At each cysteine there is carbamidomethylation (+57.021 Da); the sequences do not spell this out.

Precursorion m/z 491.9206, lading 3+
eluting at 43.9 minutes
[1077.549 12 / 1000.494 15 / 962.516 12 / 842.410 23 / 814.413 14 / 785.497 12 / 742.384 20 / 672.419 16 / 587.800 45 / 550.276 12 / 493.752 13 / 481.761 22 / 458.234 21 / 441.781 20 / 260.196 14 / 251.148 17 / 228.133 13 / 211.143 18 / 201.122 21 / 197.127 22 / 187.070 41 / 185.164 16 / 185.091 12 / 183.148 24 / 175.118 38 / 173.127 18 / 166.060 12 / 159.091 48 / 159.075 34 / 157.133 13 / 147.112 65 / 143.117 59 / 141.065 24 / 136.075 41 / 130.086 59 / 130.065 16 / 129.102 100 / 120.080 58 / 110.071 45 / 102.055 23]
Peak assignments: imm E at 102.055; imm F at 120.080; y1-H2O at 129.102; y1-NH3 at 130.086; y1 at 147.112; a2 at 159.075; imm W at 159.091; b2 at 187.070; y8++ at 481.761; y10++ at 587.800; y8 at 962.516; y9 at 1077.549
Proposed sequence: GEIPDGFRPTAWK
Probability correct: 90%
Share of listed intensity explained: 47% | Bonds covered: 5 of 12 | Protein's organism: Phaeodactylum tricornutum | Precursor neutral mass: 1472.740 Da | Stretches of unproven order: G1-E2, G6-W12

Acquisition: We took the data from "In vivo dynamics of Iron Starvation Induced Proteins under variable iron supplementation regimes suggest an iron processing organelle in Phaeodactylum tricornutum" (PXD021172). The sample under study is from Phaeodactylum tricornutum. Protease for the digest: trypsin. For these measurements the instrument was Q Exactive Plus.